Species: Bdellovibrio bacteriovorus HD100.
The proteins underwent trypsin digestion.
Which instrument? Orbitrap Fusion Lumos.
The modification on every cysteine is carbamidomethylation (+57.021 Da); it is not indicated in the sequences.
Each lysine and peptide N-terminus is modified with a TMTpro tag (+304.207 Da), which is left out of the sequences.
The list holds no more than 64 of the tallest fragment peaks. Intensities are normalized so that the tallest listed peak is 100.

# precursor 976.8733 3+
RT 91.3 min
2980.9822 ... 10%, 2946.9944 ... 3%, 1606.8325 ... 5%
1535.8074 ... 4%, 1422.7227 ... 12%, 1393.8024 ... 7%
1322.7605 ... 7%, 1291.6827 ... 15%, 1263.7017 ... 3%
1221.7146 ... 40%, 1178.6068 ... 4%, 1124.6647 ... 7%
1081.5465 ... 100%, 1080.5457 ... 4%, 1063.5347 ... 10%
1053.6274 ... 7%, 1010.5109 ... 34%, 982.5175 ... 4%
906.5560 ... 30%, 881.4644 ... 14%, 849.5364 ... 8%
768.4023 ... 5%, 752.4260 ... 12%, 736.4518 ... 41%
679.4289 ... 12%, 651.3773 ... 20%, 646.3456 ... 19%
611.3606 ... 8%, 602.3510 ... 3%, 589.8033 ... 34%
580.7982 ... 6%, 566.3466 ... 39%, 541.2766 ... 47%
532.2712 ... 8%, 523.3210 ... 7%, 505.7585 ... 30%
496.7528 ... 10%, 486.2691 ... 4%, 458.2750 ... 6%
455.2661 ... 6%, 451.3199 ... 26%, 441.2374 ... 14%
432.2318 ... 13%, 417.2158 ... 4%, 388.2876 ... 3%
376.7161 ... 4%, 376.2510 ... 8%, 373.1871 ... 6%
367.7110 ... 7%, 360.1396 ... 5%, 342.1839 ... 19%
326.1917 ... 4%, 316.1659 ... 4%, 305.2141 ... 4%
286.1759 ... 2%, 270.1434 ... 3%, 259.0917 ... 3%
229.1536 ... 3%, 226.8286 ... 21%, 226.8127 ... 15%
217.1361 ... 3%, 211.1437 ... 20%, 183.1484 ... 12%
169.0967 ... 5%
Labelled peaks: b7+ 1081.5465, y4+ 736.4518, y9+ 1221.7146, y2+ 566.3466, b6+ 1010.5109, y6+ 906.5560, y1+ 451.3199, internal PL 211.1437, b3+ 651.3773, internal PLM 342.1839, b9+ 1291.6827, b5+ 881.4644, internal PL-CO 183.1484, b4+ 752.4260, b10+ 1422.7227, y3+ 679.4289, b7-H2O+ 1063.5347, b1+ 376.2510, y5+ 849.5364, y9++ 611.3606, y11+ 1393.8024, b2+ 523.3210, y8+ 1124.6647, y7+ 1053.6274, y10+ 1322.7605, internal PLMI 455.2661, internal PAFG 373.1871, internal AP 169.0967, internal TEE 360.1396, b12+ 1606.8325, internal MIA 316.1659, b11+ 1535.8074, cleaved tag 305.2141, internal PAFGL 486.2691, a6+ 982.5175, internal MIAT 417.2158, b8+ 1178.6068, internal EE 259.0917, internal ATP 270.1434, y9-H2O++ 602.3510, internal IAT 286.1759
Matches:
  AFQTEEAPLMIATPAFGLGIDK (confidence 99%)
Chemical formula: C122[13C]14H216N26[15N]4O38S
Explained intensity: 68%
Bond coverage: 21 of 21
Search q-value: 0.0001
Taxon: Bdellovibrio bacteriovorus
Stretches of unproven order: none